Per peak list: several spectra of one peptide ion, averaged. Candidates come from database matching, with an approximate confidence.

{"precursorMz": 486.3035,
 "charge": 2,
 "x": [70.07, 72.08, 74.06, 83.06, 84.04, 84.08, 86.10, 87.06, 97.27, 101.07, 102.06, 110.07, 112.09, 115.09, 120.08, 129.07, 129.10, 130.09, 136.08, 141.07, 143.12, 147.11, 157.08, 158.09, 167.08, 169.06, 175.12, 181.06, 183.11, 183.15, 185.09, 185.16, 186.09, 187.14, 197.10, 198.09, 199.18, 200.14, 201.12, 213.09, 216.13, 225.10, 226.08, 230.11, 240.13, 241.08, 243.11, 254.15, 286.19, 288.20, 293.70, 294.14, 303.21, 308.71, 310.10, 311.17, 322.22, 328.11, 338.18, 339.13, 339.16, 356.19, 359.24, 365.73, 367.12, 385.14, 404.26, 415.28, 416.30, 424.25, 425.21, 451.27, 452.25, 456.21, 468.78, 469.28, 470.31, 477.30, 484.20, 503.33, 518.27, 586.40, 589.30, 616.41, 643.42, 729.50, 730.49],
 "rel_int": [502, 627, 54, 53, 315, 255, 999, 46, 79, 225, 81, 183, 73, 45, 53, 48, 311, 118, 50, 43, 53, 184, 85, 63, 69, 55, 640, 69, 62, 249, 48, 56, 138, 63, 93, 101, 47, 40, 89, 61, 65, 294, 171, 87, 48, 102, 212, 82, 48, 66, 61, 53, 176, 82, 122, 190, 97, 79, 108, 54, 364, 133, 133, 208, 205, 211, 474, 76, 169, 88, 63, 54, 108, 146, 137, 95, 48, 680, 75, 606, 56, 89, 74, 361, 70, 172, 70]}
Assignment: QNLLVTKR, 99%
Chemical formula: C42H78N14O12 | Theoretical neutral mass: 970.5924 Da | Share of listed intensity explained: 56% | Protein match: Ribonucleoside-diphosphate reductase 1 subunit alpha (nrdA, P00452) | Position in protein: 3-10 | Species: Escherichia coli
Marked peaks:
immonium L/I 86.10
parent-18^2 477.30
y1 175.12
immonium V 72.08
y4 503.33
y3 404.26
b3-17 339.16
y5 616.41
immonium Q-17 84.04
b2-18 225.10
immonium K-17 84.08
a1 101.07
b2 243.11
y2 303.21
y6 729.50
b2-17 226.08
b3 356.19
b3-18 338.18
b4-17 452.25
b4 469.28
VT internal 201.12
y5^2 308.71
immonium R-17 112.09
y6 M+1 730.49
y1-17 158.09
VT-18 internal 183.11
immonium T 74.06
b4-18 451.27
y2-17 286.19
immonium N 87.06

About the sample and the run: In terms of species, the sample is from Escherichia coli. Fragmentation technique: HCD.